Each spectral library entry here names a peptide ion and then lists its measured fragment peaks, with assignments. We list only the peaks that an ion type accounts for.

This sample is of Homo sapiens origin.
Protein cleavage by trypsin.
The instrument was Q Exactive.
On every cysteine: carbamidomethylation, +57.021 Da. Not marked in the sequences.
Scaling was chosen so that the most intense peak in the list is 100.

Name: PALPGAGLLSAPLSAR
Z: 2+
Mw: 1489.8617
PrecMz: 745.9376
mass/charge,relative abundance,Ion
169.097,16.5,b2+
175.119,8.9,y1+
246.156,6.7,y2+
282.180,9.2,b3+
701.394,13.0,y7+
814.485,12.6,y8+
1112.636,7.4,y12+
1209.694,100.0,y13+
1322.778,7.8,y14+
$$$$
Estimated confidence: 0.99